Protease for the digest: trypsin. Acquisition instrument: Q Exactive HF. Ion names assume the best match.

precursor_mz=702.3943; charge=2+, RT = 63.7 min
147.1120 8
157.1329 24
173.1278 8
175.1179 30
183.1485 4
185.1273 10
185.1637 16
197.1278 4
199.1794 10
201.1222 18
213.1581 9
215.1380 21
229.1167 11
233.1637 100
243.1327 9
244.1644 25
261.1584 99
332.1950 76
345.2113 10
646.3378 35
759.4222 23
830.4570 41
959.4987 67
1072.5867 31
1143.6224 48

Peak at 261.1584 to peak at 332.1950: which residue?
Gap: 71.0366 | Match: alanine (A) | Residue mass: 71.0371

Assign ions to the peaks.
- y1, 147.1120
- y2, 244.1644
- y3, 345.2113
- y6, 646.3378
- y7, 759.4222
- y8, 830.4570
- y9, 959.4987
- y10, 1072.5867
- y11, 1143.6224
- b2, 261.1584
- b3, 332.1950
- a2, 233.1637
- int. AI-CO, 157.1329
- int. AI, 185.1273
- int. LT-H2O, 197.1278
- int. LT, 215.1380
- int. IE, 243.1327

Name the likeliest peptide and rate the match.
LFAIEALTAETPK [confident, 99%]

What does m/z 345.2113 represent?
The signal at m/z 345.2113 corresponds to y3, namely the last 3 residues (TPK), charge 1+.

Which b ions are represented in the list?
b2 and b3.

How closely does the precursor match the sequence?
Since the calculated m/z is 702.3927, the error works out to +2.3 ppm.